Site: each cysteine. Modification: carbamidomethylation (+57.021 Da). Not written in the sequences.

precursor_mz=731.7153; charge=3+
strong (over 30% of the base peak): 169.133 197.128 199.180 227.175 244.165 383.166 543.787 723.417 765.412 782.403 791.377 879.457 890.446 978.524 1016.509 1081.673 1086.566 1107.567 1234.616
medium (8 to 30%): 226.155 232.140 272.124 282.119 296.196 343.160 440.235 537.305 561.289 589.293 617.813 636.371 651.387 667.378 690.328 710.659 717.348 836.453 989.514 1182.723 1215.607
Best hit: AAEAPKVDPVEPVVTETSEPK (confidence 0.99)
Mass error: +1.3 ppm
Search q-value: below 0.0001
Protein: Triadin (A0A7M7QSD6)
Protein positions: 295-315
Observed mass: 2192.124 Da
Residues whose order the peaks leave open: A1-E3, P5-V7, T17-E19, P20-K21
Peak annotations:
mz,ion
1086.57,y10
890.45,y8
791.38,y7
1107.57,b11
782.40,b8
543.79,y10++
169.13,internal PV-CO
197.13,internal PV
978.52,b10
244.17,y2
879.46,b9
989.51,y9
440.24,b9++
690.33,y6
561.29,y5
636.37,internal PKVDPV
272.12,b3
1215.61,y11
226.16,y2-H2O
296.20,internal PVV
667.38,b7
343.16,b4
537.31,internal PKVDP

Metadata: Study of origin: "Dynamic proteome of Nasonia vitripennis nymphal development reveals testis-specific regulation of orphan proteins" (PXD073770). The sample was sourced from Nasonia vitripennis. The protein sample was treated with trypsin for digestion. MS instrument: Q Exactive HF.